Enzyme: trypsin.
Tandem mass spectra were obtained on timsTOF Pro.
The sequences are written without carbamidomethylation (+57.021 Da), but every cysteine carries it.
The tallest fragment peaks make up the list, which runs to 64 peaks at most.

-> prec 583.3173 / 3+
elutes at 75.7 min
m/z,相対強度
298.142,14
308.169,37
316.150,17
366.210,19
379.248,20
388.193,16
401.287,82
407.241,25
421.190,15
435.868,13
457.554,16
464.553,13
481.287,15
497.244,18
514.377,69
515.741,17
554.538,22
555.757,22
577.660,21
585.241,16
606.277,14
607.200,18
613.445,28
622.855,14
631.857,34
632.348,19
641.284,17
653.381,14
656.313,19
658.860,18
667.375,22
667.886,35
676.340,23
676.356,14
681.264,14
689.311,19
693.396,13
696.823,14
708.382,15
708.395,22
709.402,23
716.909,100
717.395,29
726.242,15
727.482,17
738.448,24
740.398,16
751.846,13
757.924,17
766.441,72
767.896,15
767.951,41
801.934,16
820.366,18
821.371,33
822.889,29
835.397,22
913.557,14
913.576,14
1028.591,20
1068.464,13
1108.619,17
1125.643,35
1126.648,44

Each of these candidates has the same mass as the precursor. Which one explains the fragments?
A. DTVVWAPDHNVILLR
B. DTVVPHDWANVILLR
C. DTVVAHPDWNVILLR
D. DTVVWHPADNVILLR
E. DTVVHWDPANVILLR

Final answer: C, DTVVAHPDWNVILLR. The counts of b and y ions that match are 8 for A, 8 for B, 13 for C, 10 for D and 8 for E.

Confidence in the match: 0.90
Explained peaks: 401.287 (y3); 514.377 (y4); 613.445 (y5); 727.482 (y6); 913.557 (y7); 1028.591 (y8); 1125.643 (y9); 631.857 (y10++); 667.375 (y11++); 716.909 (y12++); 766.441 (y13++); 316.150 (b3); 835.397 (b8); 1108.619 (y9-NH3); 622.855 (y10-H2O++); 658.860 (y11-NH3++); 708.395 (y12-NH3++); 757.924 (y13-NH3++); 298.142 (b3-H2O); 407.241 (int VVAH); 1126.648 (y9 isotope)